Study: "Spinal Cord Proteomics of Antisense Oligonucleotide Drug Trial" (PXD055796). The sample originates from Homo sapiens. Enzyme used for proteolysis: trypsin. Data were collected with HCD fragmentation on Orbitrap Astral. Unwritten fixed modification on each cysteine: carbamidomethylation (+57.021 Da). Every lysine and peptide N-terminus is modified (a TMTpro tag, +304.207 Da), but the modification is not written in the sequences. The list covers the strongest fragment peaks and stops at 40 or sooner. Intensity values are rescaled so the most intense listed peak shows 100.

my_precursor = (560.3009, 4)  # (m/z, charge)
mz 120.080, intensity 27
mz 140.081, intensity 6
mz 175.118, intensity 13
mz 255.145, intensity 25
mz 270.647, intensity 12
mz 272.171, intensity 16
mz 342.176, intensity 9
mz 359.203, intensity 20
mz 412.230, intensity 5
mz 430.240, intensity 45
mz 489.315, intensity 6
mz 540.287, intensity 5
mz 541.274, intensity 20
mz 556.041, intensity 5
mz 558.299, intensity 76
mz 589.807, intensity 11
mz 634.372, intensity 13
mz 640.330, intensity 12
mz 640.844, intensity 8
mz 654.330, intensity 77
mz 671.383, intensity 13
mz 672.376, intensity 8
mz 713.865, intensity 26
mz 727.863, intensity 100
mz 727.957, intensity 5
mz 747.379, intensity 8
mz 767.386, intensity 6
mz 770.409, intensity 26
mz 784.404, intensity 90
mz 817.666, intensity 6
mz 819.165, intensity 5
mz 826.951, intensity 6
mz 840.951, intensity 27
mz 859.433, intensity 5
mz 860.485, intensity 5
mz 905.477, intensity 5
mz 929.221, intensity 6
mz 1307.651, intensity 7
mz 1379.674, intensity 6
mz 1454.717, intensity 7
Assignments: 175.118 (y1 +R), 272.171 (y2 +P), 359.203 (y3 +S), 430.240 (y4 +A), 558.299 (y5 +Q), 671.383 (y6 +I), 634.372 (b3 +TLD), 589.807 (b7(2+)), 1307.651 (b8 +E), 654.330 (b8(2+)), 1454.717 (b9 +F), 727.863 (b9(2+)), 784.404 (b10(2+) +L), 840.951 (b11(2+) +I), 255.145 (y2-NH3), 342.176 (y3-NH3), 412.230 (y4-H2O), 540.287 (y5-H2O), 541.274 (y5-NH3), 270.647 (y5-H2O(2+)), 556.041 (parent-NH3(4+)), 120.080 (imm. F)
ID: TLDSWRDEFLIQASPR
Estimated confidence: 0.99
Elemental formula: C94[13C]7H157N25[15N]2O30
Precursor mass error: -0.9 ppm
Share of listed intensity explained: 80%
Cleavages seen: 10 of 15
Source protein: Ras-related protein Rab-7a (RAB7A, P51149)
Protein positions: 98-113
Measured neutral mass: 2237.174 Da